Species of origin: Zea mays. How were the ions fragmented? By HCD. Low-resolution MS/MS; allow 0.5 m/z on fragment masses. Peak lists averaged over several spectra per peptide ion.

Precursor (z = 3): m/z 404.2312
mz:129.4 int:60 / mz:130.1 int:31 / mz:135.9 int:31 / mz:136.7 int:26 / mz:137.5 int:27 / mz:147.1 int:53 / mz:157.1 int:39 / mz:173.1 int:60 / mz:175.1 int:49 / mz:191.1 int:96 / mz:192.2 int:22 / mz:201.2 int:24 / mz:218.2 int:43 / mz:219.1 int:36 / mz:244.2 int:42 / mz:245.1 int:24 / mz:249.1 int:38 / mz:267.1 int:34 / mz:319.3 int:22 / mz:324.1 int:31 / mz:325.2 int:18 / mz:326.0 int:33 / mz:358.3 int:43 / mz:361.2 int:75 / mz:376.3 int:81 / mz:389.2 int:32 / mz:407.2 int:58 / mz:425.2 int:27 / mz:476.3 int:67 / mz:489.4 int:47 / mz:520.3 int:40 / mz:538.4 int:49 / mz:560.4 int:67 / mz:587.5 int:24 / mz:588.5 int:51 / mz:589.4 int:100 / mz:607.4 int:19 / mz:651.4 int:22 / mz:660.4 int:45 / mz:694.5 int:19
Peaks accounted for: {"y1": 147.1, "y2": 218.2, "y3": 319.3, "y4": 376.3, "y5": 489.4, "y6": 560.4, "b2": 267.1, "b3": 324.1, "b4": 425.2, "b5": 538.4, "b6": 651.4, "y2-NH3": 201.2, "b2-H2O": 249.1, "b5-H2O": 520.3}
Ranking:
#1 EHGTLLAIGTAK, near certain
PTMs: none
Explained intensity: 34%
Bonds covered: 10 of 11